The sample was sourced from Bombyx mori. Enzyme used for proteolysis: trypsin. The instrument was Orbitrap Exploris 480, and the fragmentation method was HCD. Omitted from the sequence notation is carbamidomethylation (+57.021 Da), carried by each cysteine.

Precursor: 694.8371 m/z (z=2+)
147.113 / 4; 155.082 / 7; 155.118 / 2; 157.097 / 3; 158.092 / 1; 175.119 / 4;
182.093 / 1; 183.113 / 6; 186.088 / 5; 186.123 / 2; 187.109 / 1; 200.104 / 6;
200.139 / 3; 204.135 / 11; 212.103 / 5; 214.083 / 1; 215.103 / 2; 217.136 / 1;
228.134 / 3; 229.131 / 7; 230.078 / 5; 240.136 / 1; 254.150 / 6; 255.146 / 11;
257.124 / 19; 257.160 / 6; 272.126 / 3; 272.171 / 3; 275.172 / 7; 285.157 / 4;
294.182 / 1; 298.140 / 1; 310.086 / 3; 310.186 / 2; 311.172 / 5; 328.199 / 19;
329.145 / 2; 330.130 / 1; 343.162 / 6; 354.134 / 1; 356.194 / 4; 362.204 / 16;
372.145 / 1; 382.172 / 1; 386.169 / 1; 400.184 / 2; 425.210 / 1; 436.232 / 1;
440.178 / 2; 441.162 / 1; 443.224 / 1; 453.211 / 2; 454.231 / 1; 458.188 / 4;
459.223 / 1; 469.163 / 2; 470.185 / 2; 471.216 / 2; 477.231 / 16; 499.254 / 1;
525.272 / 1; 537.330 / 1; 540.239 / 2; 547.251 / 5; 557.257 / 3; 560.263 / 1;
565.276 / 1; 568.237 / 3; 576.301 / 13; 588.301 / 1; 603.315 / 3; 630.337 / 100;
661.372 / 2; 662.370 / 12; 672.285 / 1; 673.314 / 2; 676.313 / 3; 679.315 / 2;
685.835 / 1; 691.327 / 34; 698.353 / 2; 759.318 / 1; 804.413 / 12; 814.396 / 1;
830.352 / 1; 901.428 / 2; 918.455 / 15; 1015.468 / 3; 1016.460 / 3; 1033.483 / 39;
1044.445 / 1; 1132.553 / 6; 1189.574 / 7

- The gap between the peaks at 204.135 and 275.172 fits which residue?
  The residue matching the gap of 71.037 is alanine (A), residue mass 71.037.

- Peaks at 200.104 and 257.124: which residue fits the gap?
  A residue mass of 57.021, that of glycine (G), matches the observed gap of 57.020.

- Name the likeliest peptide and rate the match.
  AGAGVDNIDVDSAGK
Estimated probability: 0.99
Other candidates: none close

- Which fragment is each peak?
  y10 1033.483, y7 691.327, a5 328.199, b4 257.124, y4 362.204, y5 477.231, y9 918.455, y6 576.301, y8 804.413, y2 204.135, y12 1189.574, y3 275.172, a4 229.131, y3-H2O 257.160, y11 1132.553, b3 200.104, DNI internal 343.162, GAG internal 186.088, DN internal 230.078, y1 147.113, GAGV internal 285.157, b5 356.194, DNID internal 458.188, y10-NH3 1016.460, NI internal 228.134, GV internal 157.097, b7-NH3 568.237, GVD internal 272.126, NI-CO internal 200.139, y10-H2O 1015.468, VD internal 215.103, y2-H2O 186.123, y7-H2O 673.314, b6-H2O 453.211, y9-NH3 901.428, b8 698.353, VDN internal 329.145, y2-NH3 187.109, y5-H2O 459.223, precursor-H2O++ 685.835, DVD internal 330.130, b3-H2O 182.093, GVDN internal 386.169

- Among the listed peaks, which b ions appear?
  b3, b4, b5 and b8.

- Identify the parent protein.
  D-3-phosphoglycerate dehydrogenase (bmphgdh, H9JRZ9), residues 180 to 194 (shared; other genes: 1).